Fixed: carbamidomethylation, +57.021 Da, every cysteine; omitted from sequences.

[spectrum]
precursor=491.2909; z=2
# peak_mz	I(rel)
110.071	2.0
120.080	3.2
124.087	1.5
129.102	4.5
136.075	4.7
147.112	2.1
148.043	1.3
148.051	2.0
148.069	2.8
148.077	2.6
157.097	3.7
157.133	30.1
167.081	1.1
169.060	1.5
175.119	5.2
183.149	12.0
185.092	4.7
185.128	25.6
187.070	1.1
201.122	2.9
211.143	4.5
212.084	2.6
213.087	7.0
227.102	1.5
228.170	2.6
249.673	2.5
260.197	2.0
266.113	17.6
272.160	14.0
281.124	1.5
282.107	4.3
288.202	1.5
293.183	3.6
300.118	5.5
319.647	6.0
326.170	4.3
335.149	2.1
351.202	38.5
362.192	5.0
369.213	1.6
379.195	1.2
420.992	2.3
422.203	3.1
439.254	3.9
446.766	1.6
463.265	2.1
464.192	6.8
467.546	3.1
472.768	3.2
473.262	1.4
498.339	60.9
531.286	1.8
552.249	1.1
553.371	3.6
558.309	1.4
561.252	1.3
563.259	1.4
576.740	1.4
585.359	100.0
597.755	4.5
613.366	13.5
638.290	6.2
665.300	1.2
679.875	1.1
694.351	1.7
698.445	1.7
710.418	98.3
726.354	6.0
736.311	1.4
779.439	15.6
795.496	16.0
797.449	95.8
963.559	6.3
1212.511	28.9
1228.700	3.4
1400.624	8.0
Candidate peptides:
* ALSPDPLLR - very strong, 99%
Mods: none; Chemical formula: C44H76N12O13; Calculated monoisotopic mass: 980.5655 Da; Cleavages seen: 6 of 8; From protein: Pro-interleukin-16 (Il16, O54824); Position in protein: 928-936
Fragment assignments:
- 157.097: SP-CO internal
- 157.133: a2
- 167.081: SP-H2O internal
- 175.119: y1
- 183.149: PL-CO internal
- 185.092: SP internal
- 185.128: b2
- 201.122: LS internal
- 211.143: PL internal
- 213.087: PD internal
- 249.673: y4^2
- 272.160: b3
- 282.107: SPD-H2O internal
- 288.202: y2
- 300.118: SPD internal
- 326.170: DPL internal
- 351.202: b4-H2O
- 369.213: b4
- 439.254: DPLL internal
- 446.766: y8-H2O^2
- 498.339: y4
- 613.366: y5
- 710.418: y6
- 779.439: y7-H2O
- 797.449: y7

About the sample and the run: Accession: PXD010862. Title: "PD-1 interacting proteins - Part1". The sample was obtained from Mus musculus. The sample: material: CD4+ effector T cells; extract: Strep-Tactin affinity purification of PD-1 complexes. Enzyme used for proteolysis: trypsin. Spectra from Orbitrap Fusion Lumos. Multiply charged fragments may be listed at their singly charged m/z, since the data were charge-deconvoluted.